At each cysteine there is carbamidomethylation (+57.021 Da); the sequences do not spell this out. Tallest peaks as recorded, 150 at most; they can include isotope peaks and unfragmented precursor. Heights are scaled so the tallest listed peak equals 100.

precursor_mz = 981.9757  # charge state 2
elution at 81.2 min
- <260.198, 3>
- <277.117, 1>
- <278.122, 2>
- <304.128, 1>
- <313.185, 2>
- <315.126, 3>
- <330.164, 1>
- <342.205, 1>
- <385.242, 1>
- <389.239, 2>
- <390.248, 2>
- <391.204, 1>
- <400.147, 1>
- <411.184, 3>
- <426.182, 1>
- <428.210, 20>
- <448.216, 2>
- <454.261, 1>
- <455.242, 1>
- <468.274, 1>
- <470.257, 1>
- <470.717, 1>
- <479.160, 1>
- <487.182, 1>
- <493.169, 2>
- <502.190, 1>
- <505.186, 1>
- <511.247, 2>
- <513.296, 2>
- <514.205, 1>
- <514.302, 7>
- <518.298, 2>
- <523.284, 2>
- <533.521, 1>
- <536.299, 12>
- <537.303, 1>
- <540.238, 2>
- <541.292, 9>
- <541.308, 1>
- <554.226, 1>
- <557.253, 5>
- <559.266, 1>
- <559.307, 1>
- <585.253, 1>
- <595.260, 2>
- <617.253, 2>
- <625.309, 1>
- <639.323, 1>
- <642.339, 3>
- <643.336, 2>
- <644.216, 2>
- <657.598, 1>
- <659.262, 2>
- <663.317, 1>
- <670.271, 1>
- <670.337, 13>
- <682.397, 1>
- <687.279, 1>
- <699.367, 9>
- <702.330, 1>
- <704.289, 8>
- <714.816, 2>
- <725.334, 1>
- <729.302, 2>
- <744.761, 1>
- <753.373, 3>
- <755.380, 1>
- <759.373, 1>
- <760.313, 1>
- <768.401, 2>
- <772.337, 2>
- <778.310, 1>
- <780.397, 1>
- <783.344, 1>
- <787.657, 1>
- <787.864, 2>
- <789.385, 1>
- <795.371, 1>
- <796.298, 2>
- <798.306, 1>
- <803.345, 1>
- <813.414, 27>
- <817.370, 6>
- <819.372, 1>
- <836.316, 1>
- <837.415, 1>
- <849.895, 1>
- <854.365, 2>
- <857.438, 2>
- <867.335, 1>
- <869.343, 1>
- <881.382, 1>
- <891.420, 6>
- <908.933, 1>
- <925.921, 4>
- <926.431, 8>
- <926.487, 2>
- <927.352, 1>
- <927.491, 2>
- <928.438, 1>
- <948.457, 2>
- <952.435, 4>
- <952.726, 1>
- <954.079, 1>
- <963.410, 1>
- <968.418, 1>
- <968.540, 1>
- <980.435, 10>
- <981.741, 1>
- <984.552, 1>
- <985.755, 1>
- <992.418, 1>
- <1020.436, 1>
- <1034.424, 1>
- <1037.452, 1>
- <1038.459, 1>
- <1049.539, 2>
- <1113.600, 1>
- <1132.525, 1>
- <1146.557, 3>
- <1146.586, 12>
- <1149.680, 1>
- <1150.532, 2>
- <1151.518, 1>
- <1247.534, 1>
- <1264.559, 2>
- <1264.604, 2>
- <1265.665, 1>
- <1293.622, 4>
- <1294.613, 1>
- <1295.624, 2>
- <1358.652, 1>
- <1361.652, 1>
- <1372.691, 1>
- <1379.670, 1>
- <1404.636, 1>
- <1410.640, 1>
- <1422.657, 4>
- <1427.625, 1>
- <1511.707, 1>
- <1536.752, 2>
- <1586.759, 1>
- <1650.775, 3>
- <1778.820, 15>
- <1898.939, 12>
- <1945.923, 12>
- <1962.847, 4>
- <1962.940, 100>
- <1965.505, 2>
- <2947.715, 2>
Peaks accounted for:
* 260.198 = y2
* 313.185 = b3
* 315.126 = int AQD
* 389.239 = y3
* 411.184 = b4-NH3
* 428.210 = b4
* 448.216 = int YGIN
* 513.296 = a5
* 518.298 = y4-H2O
* 523.284 = b5-H2O
* 536.299 = y4
* 537.303 = y4 isotope
* 541.292 = b5
* 642.339 = a6
* 670.337 = b6
* 699.367 = y5
* 753.373 = b7-CH4SO
* 759.373 = y12-H2O++
* 813.414 = y6
* 817.370 = b7
* 926.487 = y7
* 927.491 = y7 isotope
* 963.410 = b8-NH3
* 1020.436 = b9-NH3
* 1037.452 = b9
* 1038.459 = b9 isotope
* 1132.525 = b10-H2O
* 1146.586 = y9
* 1150.532 = b10
* 1247.534 = b11-NH3
* 1264.604 = b11
* 1293.622 = y10
* 1358.652 = y11-CH4SO
* 1404.636 = y11-H2O
* 1410.640 = b12-NH3
* 1422.657 = y11
* 1427.625 = b12
* 1586.759 = y13-CH4SO
* 1650.775 = y13
* 1778.820 = y14
* 1962.940 = precursor
Best candidate: IAQDLEM[+15.9949]YGINYFEIK
Estimated confidence: 99%
Close rivals: none
Modified residues: oxidation on M7 | Elemental formula: C90H135N19O28S | Calculated monoisotopic mass: 1961.9445 Da | Cleavages seen: 12 of 15 | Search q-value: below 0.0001 | Organism: Bos taurus | Residues whose order the peaks leave open: I1-A2, Y8-G9, I15-K16

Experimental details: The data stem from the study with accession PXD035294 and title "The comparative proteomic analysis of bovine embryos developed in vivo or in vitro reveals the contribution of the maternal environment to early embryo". Material from Bos taurus was analysed. The proteins had been digested by trypsin. Instrument used: timsTOF.